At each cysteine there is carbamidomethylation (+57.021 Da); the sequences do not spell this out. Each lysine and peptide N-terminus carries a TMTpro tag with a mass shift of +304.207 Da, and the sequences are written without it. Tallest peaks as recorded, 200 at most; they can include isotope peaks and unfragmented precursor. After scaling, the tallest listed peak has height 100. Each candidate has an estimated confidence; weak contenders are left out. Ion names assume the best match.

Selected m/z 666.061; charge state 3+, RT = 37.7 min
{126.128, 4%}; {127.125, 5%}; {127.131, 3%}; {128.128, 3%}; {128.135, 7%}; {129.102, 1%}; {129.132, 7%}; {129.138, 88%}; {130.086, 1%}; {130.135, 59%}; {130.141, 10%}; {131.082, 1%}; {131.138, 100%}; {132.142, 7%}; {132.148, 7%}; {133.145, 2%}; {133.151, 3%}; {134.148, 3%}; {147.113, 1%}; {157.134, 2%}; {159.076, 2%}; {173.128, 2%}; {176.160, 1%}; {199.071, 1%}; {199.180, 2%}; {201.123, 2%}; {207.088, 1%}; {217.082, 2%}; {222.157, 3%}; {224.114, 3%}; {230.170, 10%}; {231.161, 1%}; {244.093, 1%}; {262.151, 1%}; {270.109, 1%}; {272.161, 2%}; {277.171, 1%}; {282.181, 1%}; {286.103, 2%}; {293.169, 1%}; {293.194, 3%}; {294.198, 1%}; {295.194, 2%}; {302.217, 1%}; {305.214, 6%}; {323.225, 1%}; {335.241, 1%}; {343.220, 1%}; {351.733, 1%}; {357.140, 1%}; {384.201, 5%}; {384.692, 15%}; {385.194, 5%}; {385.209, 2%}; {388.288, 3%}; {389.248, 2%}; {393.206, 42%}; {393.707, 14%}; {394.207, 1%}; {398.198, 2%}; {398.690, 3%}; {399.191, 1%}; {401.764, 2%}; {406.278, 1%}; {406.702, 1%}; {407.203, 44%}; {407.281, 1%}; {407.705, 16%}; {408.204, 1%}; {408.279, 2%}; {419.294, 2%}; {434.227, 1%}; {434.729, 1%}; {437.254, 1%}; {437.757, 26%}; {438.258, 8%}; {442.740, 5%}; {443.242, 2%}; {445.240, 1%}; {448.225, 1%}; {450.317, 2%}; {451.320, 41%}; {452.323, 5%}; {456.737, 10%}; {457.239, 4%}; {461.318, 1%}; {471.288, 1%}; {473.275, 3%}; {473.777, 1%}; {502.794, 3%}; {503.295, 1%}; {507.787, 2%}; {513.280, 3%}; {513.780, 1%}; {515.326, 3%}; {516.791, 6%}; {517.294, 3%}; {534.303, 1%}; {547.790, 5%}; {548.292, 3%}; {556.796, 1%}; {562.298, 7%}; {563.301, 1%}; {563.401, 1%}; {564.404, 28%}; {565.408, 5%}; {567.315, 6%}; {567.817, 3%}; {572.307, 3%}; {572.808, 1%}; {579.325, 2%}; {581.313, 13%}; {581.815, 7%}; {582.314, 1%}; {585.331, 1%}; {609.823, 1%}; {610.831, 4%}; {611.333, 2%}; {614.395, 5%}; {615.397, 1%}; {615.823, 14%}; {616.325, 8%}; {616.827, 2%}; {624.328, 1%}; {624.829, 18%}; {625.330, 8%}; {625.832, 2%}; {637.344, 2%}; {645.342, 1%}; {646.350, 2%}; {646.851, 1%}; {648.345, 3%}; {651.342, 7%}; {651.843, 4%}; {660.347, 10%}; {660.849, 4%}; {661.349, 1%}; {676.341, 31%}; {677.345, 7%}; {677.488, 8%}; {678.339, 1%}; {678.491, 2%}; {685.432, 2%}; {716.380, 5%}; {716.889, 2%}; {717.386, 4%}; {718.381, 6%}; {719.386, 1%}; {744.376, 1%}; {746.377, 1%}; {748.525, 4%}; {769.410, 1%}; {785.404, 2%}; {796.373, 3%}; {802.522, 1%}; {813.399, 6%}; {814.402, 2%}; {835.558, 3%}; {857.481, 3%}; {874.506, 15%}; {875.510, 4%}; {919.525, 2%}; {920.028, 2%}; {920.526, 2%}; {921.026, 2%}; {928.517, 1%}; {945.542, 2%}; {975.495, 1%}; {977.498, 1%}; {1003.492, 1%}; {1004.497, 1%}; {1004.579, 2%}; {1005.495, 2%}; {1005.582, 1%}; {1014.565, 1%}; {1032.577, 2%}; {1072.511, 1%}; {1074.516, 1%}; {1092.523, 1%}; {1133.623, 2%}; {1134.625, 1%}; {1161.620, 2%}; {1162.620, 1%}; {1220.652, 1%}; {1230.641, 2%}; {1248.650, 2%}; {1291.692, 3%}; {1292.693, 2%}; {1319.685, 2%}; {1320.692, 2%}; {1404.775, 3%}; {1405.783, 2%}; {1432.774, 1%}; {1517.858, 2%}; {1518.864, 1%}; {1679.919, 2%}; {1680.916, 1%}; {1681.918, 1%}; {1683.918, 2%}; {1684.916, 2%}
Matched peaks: 126.128 reporter ion; 127.125 reporter ion; 127.131 reporter ion; 128.128 reporter ion; 128.135 reporter ion; 129.132 reporter ion; 129.138 reporter ion; 130.135 reporter ion; 130.141 reporter ion; 131.082 int AS-CO; 131.138 reporter ion; 132.142 reporter ion; 132.148 reporter ion; 133.145 reporter ion; 133.151 reporter ion; 134.148 reporter ion; 159.076 int AS; 199.071 int SE-H2O; 217.082 int SE; 231.161 b1²⁺; 244.093 int AGD; 272.161 int SAL; 305.214 whole tag; 343.220 b4-NH3²⁺; 351.733 b4²⁺; 437.757 b6²⁺; 438.258 b6²⁺ M+1; 451.320 y1; 452.323 y1 M+1; 461.318 b1; 473.275 b7²⁺; 473.777 b7²⁺ M+1; 507.787 b8-H2O²⁺; 515.326 b2-NH3; 516.791 b8²⁺; 517.294 b8²⁺ M+1; 564.404 y2; 565.408 y2 M+1; 572.307 b9-H2O²⁺; 572.808 b9-H2O²⁺ M+1; 581.313 b9²⁺; 581.815 b9²⁺ M+1; 582.314 b9²⁺ M+2; 614.395 b3-NH3; 615.397 b3-NH3 M+1; 615.823 b10-H2O²⁺; 616.325 b10-H2O²⁺ M+1; 616.827 b10-H2O²⁺ M+2; 624.829 b10²⁺; 625.330 b10²⁺ M+1; 625.832 b10²⁺ M+2; 651.342 b11-H2O²⁺; 651.843 b11-H2O²⁺ M+1; 660.347 b11²⁺; 660.849 b11²⁺ M+1; 661.349 b11²⁺ M+2; 677.488 y3; 678.491 y3 M+1; 685.432 b4-NH3; 748.525 y4; 835.558 y5; 857.481 b6-NH3; 874.506 b6; 875.510 b6 M+1; 928.517 b7-NH3; 945.542 b7; 1004.579 a8; 1005.582 a8 M+1; 1014.565 b8-H2O; 1032.577 b8; 1133.623 a9; 1134.625 a9 M+1; 1161.620 b9; 1162.620 b9 M+1; 1220.652 a10; 1230.641 b10-H2O; 1248.650 b10; 1291.692 a11; 1292.693 a11 M+1; 1319.685 b11; 1320.692 b11 M+1; 1404.775 a12; 1405.783 a12 M+1; 1432.774 b12; 1517.858 y13-H2O; 1518.864 y13-H2O M+1
Candidate sequences:
1) RAVAGDASESALLK - confident, 99%
Modifications: only the fixed ones
Theoretical neutral mass: 1995.1610 Da
Neutral mass: 1995.161 Da

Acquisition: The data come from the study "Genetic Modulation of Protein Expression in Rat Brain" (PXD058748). The sample was prepared from Rattus norvegicus. The sample: material: whole brain. Protein digestion was performed with trypsin. Recorded with HCD fragmentation (instrument: Orbitrap Fusion).